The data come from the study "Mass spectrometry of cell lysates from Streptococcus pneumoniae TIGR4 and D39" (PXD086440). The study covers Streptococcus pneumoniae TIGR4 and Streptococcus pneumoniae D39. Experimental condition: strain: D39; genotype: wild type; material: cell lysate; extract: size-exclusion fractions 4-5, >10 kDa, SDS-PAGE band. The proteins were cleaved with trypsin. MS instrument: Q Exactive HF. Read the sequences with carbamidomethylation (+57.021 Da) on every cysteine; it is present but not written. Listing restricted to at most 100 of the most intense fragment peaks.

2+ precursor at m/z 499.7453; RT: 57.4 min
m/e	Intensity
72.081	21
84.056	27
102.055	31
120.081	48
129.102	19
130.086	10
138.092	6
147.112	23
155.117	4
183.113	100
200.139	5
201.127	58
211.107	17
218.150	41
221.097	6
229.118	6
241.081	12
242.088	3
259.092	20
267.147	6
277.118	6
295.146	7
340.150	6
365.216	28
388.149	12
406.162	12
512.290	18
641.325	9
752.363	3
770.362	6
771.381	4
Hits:
1. EVEEFFAK (0.99)
Mods: none | Explained intensity: 67% | Cleavages seen: 6 of 7 | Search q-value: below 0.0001 | From protein: Adenylosuccinate lyase (purB, A0A0H2ZQC4) | Residues: 250-257 | Neutral mass: 997.476 Da
Interpreted peaks: Imm-V = 72.08; a1 = 102.06; Imm-F = 120.08; y1-H2O = 129.10; y1-NH3 = 130.09; y1 = 147.11; y2-H2O = 200.14; a2 = 201.13; b2-H2O = 211.11; y2 = 218.15; b2 = 229.12; internal-EE-H2O = 241.08; internal-EE = 259.09; internal-EF = 277.12; b3-H2O = 340.15; y3 = 365.22; y4 = 512.29; y5 = 641.33; y6-H2O = 752.36; y6 = 770.36